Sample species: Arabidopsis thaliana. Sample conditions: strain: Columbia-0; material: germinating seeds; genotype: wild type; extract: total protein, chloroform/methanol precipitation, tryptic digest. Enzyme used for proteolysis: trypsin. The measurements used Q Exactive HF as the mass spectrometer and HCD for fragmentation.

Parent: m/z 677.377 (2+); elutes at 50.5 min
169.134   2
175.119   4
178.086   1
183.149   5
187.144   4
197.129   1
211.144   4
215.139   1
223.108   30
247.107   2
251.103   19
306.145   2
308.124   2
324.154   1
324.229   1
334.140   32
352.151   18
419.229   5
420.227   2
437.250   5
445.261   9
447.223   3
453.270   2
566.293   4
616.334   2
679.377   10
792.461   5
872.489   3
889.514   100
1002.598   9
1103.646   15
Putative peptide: SYTLPILEYVR (prob. 99%)
Bond coverage: 8 of 10; Observed mass: 1352.739 Da; Cleavage: one end was not made by the enzyme; Residues whose order the peaks leave open: S1-Y2, Y9-V10
Interpreted peaks: [(175.12, "y1"), (183.15, "int(LP-CO)"), (187.14, "int(TL-CO)"), (197.13, "int(TL-H2O)"), (211.14, "int(LP)"), (215.14, "int(TL)"), (223.11, "a2"), (251.10, "b2"), (324.15, "a3"), (324.23, "int(LPI)"), (334.14, "b3-H2O"), (352.15, "b3"), (420.23, "y3-NH3"), (437.25, "y3"), (445.26, "y7²⁺"), (447.22, "b4-H2O"), (453.27, "int(PILE)"), (566.29, "y4"), (616.33, "int(PILEY)"), (679.38, "y5"), (792.46, "y6"), (872.49, "y7-NH3"), (889.51, "y7"), (1002.60, "y8"), (1103.65, "y9")]